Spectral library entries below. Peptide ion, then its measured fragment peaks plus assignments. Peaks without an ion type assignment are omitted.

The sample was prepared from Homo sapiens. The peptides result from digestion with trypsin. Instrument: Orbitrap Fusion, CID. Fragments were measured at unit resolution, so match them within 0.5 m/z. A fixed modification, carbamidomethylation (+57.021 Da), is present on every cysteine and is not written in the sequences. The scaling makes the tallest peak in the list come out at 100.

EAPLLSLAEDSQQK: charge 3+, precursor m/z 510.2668
173.1 | 17 (a2)
201.1 | 15 (b2)
280.1 | 10 (b3-H2O)
353.9 | 14 (b7-H2O^2)
393.2 | 55 (b4-H2O)
403.4 | 17 (y7^2 or y3)
411.2 | 23 (b4)
490.3 | 35 (y4)
506.3 | 27 (b5-H2O)
524.3 | 23 (b5)
593.4 | 59 (b6-H2O)
594.4 | 15 (b6-H2O+i)
605.3 | 89 (y5)
606.3 | 35 (y5+i)
611.4 | 21 (b6)
734.3 | 100 (y6)
735.4 | 43 (y6+i)
788.3 | 18 (y7-NH3)
805.4 | 77 (y7)
1005.5 | 13 (y9)
1118.7 | 12 (y10)
1119.7 | 10 (y10+i)
ID confidence: almost certain